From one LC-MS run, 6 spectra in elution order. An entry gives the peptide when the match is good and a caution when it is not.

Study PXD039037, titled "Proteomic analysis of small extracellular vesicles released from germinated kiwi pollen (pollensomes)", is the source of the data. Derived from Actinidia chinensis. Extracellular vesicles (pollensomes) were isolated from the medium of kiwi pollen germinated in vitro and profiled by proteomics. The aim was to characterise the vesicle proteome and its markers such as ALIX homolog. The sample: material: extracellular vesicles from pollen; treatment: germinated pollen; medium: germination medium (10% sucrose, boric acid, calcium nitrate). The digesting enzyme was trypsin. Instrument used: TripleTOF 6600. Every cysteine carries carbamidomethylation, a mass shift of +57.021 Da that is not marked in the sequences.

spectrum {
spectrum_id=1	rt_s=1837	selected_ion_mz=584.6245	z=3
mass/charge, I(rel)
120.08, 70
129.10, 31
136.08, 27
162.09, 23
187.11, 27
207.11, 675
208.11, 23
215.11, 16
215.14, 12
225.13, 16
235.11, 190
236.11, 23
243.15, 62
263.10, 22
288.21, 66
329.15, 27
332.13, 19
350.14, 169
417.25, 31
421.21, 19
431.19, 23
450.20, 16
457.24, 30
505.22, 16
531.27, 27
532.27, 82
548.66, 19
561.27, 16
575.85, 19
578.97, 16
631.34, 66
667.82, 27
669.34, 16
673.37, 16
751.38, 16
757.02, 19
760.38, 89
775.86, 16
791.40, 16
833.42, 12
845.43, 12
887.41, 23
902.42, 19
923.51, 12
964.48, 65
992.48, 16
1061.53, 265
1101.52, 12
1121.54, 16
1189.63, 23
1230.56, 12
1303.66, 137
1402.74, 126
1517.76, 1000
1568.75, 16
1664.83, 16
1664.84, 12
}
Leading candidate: SFDVNKPGFEVDEIR, confident, 99%
Assignments: imm F = 120.08, a2 = 207.11, b2 = 235.11, internal-NK = 243.15, y2 = 288.21, internal-DVN = 329.15, b3-H2O = 332.13, b3 = 350.14, y3 = 417.25, b4-H2O = 431.19, internal-DVNK = 457.24, y9++ = 531.27, y4 = 532.27, b10++ = 561.27, y5 = 631.34, y6 = 760.38, b8 = 845.43, y8 = 964.48, b9 = 992.48, y9 = 1061.53, b10 = 1121.54, y10 = 1189.63, y11 = 1303.66, y12 = 1402.74, y13 = 1517.76, y14 = 1664.83

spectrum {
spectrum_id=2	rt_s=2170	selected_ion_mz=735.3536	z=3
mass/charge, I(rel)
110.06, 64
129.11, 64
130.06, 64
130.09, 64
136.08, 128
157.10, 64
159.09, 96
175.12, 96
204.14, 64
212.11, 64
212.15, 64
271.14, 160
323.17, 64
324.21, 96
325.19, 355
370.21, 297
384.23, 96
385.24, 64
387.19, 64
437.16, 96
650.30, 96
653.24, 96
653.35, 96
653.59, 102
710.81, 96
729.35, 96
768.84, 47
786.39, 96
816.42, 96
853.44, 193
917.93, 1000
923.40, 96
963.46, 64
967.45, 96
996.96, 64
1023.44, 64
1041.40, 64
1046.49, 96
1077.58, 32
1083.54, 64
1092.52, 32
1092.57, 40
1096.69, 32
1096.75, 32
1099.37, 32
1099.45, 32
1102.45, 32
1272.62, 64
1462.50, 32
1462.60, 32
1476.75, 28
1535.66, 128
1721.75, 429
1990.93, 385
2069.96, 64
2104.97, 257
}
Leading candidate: VNGVLWDMSRPLEGDCDLK, probable, 90%
Protein: threonine--tRNA ligase (CEY00_Acc32831, A0A2R6P3L3)
Position in protein: 132-150
Assignments: imm W = 159.09, b3 = 271.14, b4 = 370.21, y12++ = 710.81, precursor-H2O+++ = 729.35, y15++ = 917.93, y16++ = 967.45, y9 = 1046.49, y13 = 1535.66, y14 = 1721.75, y17 = 1990.93, y18 = 2104.97

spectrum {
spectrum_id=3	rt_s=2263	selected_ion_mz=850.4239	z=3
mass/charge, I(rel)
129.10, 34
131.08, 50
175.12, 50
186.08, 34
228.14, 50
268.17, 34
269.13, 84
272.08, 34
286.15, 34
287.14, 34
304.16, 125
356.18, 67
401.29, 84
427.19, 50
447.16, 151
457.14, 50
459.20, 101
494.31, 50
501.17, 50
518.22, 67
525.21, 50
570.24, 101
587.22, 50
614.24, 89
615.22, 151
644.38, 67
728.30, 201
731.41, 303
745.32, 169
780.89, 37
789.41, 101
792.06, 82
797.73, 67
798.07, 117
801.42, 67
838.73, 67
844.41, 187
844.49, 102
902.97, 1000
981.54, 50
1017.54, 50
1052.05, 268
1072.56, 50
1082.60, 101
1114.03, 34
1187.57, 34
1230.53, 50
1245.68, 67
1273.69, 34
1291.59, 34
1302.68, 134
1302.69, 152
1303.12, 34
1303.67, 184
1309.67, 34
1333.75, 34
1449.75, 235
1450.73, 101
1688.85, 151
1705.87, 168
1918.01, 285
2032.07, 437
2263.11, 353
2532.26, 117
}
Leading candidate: GTQCANIVQQFGYTHLSAGDLLR, confident, 99%
Protein: adenylate kinase (CEY00_Acc09401, A0A2R6RBA6)
Position in protein: 36-58
Assignments: a2 = 131.08, internal-NI = 228.14, b3-H2O = 269.13, b3 = 287.14, y3 = 401.29, b4 = 447.16, internal-GYTH = 459.20, b5-NH3 = 501.17, b6-H2O = 614.24, b6-NH3 = 615.22, y6 = 644.38, b7-NH3 = 728.30, y7 = 731.41, b7 = 745.32, y14-NH3++ = 780.89, y14++ = 789.41, y21+++ = 797.73, y21+++ M+1 = 798.07, b8 = 844.41, y8 = 844.49, y16++ = 902.97, y9 = 981.54, y19++ = 1052.05, y10 = 1082.60, y21-NH3++ = 1187.57, y11 = 1245.68, y12 = 1302.68, y12 M+1 = 1303.67, y13 = 1449.75, y15-NH3 = 1688.85, y15 = 1705.87, y17 = 1918.01, y18 = 2032.07, y20 = 2263.11

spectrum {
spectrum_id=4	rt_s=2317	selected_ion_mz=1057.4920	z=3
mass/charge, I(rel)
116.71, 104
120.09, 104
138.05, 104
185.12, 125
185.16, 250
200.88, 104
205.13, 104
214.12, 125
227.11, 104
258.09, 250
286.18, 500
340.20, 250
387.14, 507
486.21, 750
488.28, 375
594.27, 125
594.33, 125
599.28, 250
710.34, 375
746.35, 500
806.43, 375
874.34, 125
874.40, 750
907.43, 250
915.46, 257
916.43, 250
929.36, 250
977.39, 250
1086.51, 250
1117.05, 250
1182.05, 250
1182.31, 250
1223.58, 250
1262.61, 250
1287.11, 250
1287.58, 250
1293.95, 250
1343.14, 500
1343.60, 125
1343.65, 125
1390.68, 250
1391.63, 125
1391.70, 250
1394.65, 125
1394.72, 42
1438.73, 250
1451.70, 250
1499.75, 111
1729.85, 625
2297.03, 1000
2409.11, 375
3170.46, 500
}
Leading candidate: CPEVLFQPSM[Oxidation]IGMEAAGIHETTYNSIMK, possible, 45%; alternatively CPEVLFQPSMIGM[Oxidation]EAAGIHETTYNSIMK, possible, 45%
The fragments leave the site open.
Assignments (first sequence): b2 = 258.09, b3 = 387.14, b4 = 486.21, b5 = 599.28, b6 = 746.35, b7 = 874.40, y9 = 1086.51, y10 = 1223.58, y24++ = 1343.14, y21 = 2297.03, precursor = 3170.46

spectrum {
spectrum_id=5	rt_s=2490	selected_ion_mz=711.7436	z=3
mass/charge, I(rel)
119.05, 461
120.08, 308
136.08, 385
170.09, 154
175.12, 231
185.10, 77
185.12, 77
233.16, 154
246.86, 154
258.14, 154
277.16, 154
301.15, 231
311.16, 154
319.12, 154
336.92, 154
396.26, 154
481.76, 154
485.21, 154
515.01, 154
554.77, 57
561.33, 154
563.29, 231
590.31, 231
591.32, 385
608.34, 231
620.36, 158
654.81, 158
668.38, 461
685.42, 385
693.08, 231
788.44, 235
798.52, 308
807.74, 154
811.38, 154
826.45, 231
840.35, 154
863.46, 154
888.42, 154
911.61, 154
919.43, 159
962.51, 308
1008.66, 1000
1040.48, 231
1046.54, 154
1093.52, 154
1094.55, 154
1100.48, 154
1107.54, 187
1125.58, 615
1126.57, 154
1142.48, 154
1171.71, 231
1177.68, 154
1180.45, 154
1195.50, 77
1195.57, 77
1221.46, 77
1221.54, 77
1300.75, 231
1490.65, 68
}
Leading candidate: GRLPPSPQEYPILGLNLLR, probable, 90%
Assignments: imm Y = 136.08, y1 = 175.12, b9++ = 481.76, b10-NH3++ = 554.77, b10++ = 563.29, b6-NH3 = 591.32, b6 = 608.34, y6 = 685.42, y7 = 798.52, y8 = 911.61, b9 = 962.51, y9 = 1008.66, b10 = 1125.58, y10 = 1171.71, y11 = 1300.75

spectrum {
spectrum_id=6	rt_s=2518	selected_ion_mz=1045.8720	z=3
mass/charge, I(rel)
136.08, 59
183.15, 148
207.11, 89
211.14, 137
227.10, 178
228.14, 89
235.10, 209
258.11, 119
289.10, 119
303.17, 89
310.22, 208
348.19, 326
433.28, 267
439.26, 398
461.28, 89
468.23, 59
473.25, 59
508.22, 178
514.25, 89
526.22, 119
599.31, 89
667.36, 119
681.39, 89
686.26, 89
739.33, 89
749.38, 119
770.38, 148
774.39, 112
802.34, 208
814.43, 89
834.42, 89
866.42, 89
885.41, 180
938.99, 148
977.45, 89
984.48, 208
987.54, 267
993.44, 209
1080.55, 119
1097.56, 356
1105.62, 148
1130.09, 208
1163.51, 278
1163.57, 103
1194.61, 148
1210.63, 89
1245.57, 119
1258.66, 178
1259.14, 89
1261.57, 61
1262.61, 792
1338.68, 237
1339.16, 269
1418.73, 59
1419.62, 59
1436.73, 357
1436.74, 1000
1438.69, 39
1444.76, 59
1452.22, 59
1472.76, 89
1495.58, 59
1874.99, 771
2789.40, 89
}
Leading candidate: YAIICQENGLVPIVEPEILVDGNHSIDK, probable, 90%
Assignments: imm Y = 136.08, a2 = 207.11, b2 = 235.10, b3 = 348.19, a4 = 433.28, b4 = 461.28, y5 = 599.31, internal-PEILVD = 667.36, b6 = 749.38, y7 = 770.38, y14-H2O++ = 774.39, y8 = 885.41, y9 = 984.48, y18++ = 987.54, y10-NH3 = 1080.55, y10 = 1097.56, y11 = 1210.63, y13-H2O = 1418.73, y13 = 1436.74, y17 = 1874.99